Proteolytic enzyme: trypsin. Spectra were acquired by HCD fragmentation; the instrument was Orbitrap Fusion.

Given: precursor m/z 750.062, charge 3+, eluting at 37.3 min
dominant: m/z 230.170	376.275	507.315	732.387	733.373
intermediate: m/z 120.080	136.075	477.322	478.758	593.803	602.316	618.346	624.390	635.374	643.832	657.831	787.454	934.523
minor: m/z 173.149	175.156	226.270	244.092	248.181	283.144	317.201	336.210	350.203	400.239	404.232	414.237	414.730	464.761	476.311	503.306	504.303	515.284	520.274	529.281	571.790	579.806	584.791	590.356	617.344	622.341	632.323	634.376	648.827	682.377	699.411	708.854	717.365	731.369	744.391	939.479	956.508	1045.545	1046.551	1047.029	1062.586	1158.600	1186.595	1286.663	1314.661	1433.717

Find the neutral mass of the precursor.
2247.164 Da [(m/z − 1.00728) × 3].

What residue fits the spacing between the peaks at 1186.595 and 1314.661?
Observed difference: 128.066. Matching residue: glutamine (Q). Residue mass: 128.059.

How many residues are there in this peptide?
It contains 14 residues.

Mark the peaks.
376.275 y1, 477.322 y2, 624.390 y3, 787.454 y4, 934.523 y5, 1062.586 y6, 699.411 b4, 350.203 b4 2+, 414.237 b5 2+, 956.508 b6, 478.758 b6 2+, 529.281 b7 2+, 1186.595 b8, 593.803 b8 2+, 1314.661 b9, 657.831 b9 2+, 731.369 b10 2+, 1045.545 y6-NH3, 682.377 b4-NH3, 939.479 b6-NH3, 520.274 b7-H2O 2+, 648.827 b9-H2O 2+, 1158.600 a8, 1286.663 a9, 744.391 precursor-NH3 3+, 120.080 immonium F, 136.075 immonium Y, 230.170 tag ion, 1046.551 y6-NH3 13C

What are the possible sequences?
(tmt)-RANQQETEQFYFTK(tmt)
ID confidence: 99%

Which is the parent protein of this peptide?
SLIT-ROBO Rho GTPase-activating protein 2 (SRGAP2, O75044), residues 440 to 453.

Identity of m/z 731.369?
Assignment for m/z 731.369: b10 2+, i.e. the first 10 residues (RANQQETEQF), charge 2+.